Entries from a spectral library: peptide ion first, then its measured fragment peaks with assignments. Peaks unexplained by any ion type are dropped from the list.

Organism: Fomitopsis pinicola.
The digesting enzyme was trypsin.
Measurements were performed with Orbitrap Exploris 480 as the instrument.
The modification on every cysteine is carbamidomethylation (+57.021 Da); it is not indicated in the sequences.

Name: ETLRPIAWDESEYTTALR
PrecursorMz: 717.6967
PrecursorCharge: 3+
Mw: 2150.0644
mz: [136.08, 159.09, 175.12, 359.24, 561.33, 724.40, 781.45, 853.44, 932.45, 940.47, 1082.55]
I: [41, 28, 32, 11, 21, 27, 16, 12, 100, 17, 21]
annotation: ["imm. Y", "imm. W", "y1+", "y3+", "y5+", "y6+", "b7+", "y7+", "b16++", "y8+", "b9+"]
Chance of being right: 99%

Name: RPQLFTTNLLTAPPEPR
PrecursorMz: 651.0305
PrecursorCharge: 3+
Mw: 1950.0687
mz: [120.08, 272.17, 298.16, 495.30, 498.26, 536.30, 578.29, 595.32, 642.37, 666.36, 743.42, 767.41, 826.46, 880.50, 958.51, 1043.60, 1071.59]
I: [25, 43, 36, 15, 16, 24, 19, 100, 20, 41, 14, 86, 15, 19, 77, 24, 42]
annotation: ["imm. F", "y2+", "y5++", "b4+", "y4+", "b9++", "y5-NH3+", "y5+", "b5+", "y6+", "b6+", "y7+", "b7-H2O+", "y8+", "b8+", "a9+", "b9+"]
Chance of being right: 99%